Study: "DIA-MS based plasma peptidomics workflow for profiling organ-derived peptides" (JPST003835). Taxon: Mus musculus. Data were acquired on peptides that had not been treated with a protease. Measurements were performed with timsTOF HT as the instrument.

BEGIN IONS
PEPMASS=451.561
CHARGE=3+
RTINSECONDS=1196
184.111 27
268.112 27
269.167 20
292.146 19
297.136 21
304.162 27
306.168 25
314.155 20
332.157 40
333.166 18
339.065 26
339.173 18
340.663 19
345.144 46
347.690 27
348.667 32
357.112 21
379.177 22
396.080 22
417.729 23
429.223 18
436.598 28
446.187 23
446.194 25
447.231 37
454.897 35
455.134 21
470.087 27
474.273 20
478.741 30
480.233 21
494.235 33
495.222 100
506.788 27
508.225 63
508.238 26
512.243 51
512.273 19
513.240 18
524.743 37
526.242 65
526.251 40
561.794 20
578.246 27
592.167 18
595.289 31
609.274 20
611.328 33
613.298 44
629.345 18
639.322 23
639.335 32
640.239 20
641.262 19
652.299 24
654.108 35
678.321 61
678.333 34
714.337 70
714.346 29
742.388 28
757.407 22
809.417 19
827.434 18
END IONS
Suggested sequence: GHPSFLTTQDIH (very strong)
Share of listed intensity explained: 35%; Cleavages seen: 7 of 11; Protein: Ornithine transcarbamylase, mitochondrial (Otc, P11725); Location: 106-117; Measured neutral mass: 1351.661 Da; Stretches of unproven order: G1-P3, Q9-D10, I11-H12
What each peak is:
- y(4)-17, 495.222
- b(5), 526.242
- b(5)-18, 508.225
- y(4), 512.243
- internal TQD, 345.144
- y(5), 613.298
- y(4)-18, 494.235
- y(6)-18^2+, 348.667
- y(5)-18, 595.289
- y(8)-18^2+, 478.741
- y(6), 714.346
- internal TTQD, 446.194
- b(6), 639.322
- b(4), 379.177
- y(2), 269.167
- y(7)-18, 809.417
- b(3), 292.146
- y(7), 827.434